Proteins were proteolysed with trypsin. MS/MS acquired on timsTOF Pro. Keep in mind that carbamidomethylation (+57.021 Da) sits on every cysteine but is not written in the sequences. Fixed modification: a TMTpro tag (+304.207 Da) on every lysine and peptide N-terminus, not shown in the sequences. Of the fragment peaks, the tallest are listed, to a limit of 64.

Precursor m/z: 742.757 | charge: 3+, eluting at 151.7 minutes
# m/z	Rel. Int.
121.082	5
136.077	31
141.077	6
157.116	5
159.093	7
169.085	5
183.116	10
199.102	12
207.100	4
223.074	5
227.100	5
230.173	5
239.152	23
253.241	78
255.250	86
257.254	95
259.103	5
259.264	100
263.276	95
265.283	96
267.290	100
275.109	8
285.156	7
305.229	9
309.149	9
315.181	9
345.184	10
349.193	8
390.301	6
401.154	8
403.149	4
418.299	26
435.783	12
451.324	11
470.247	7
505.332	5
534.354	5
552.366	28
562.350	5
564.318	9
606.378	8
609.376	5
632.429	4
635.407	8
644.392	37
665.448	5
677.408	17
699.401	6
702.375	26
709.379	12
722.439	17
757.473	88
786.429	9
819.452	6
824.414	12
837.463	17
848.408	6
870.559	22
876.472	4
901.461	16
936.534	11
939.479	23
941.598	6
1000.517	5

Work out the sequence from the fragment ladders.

The precursor ion (m/z 742.757, charge 3+) has a neutral mass of 2225.249 Da.

Beginning at water plus a proton (19.018), read the y ions from the C-terminus:
y1 451.324: +432.306 = K(+304.21)
y2 552.366: +101.042 = T
y3 699.401: +147.035 = M(+15.99)
y4 786.429: +87.028 = S
y5 901.461: +115.032 = D
y6 1000.517: +99.056 = V
Whole peptide (MH+) minus the last y ion: 1225.74 = a stretch that the mass alone does not identify

b series, reading in from the N-terminus, initial value a proton (1.007):
b1 418.299: +417.292 = L/I with the terminal +304.21
b3 644.392: +226.093 = perhaps E + P (order unknown)
b4 757.473: +113.081 = L/I
b5 870.559: +113.086 = L/I
b6 941.598: +71.039 = A

Between the cleavages of b 941.598 and y 1000.517, by the precursor mass: 285.15 = perhaps E + R, or V + W (order unknown)

Result: L[gap 226.093]LLA[gap 285.15]VDSM[Oxidation]TK, incomplete where a mass is shown. Any L could be I.

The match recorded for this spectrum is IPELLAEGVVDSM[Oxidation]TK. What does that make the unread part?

PE weighs 226.095, for the gap of 226.093.
EGV weighs 285.132, for the gap of 285.15.
Calculated mass 2225.247 Da; observed 2225.249 Da.

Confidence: 99%
Labelled peaks:
y1+	451.324
y2+	552.366
y3+	699.401
y4+	786.429
y5+	901.461
y6+	1000.517
b1+	418.299
b3+	644.392
b4+	757.473
b5+	870.559
b6+	941.598
y2-H2O+	534.354
y3-CH4SO+	635.407
y4-CH4SO+	722.439
y5-CH4SO+	837.463
y6-CH4SO+	936.534
a1+	390.301